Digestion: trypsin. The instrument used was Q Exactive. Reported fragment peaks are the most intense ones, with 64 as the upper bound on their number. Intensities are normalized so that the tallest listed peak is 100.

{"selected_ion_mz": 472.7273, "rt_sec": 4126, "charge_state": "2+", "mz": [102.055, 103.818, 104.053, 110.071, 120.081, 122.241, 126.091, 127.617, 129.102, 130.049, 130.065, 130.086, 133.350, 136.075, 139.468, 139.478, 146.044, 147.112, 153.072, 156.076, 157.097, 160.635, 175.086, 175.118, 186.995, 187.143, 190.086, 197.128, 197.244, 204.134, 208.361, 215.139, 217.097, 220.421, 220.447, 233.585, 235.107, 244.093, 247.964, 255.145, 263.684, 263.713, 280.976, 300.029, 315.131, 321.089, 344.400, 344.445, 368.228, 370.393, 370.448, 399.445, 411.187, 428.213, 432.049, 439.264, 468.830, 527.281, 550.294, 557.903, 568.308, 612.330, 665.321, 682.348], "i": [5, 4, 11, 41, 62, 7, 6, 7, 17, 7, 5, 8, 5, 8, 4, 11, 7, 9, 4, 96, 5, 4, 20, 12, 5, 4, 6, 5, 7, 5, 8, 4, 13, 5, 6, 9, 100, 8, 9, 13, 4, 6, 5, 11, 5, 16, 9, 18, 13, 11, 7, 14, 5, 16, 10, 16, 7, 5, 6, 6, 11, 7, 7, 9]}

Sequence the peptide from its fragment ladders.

The precursor ion at m/z 472.7273 carries charge 2+, so its neutral mass is 943.440 Da.

y ions: C-terminus first, starting mass water plus a proton (19.018):
y1 156.076: +137.058 = H
y2 255.145: +99.069 = V
y3 368.228: +113.083 = L/I
y4 439.264: +71.036 = A
y5 568.308: +129.044 = E
y6 682.348: +114.040 = N
Going from the last y ion to the whole peptide (MH+): 262.10 = a mass that would fit D + F, or M + M

Combined: {262.10}NEALVH. These steps give only the mass of each gap. Read L as L or I.

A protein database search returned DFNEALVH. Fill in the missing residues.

DF weighs 262.095, for the gap of 262.10.
The whole peptide comes to 943.440 Da, against 943.440 measured.

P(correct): 0.99
Fragment ions:
imm E: 102.055
imm H: 110.071
imm F: 120.081
y1: 156.076
a2: 235.107
int. NE: 244.093
y2: 255.145
int. NEA: 315.131
y3: 368.228
int. NEAL: 428.213
y4: 439.264
y5-H2O: 550.294
y5: 568.308
y6-NH3: 665.321
y6: 682.348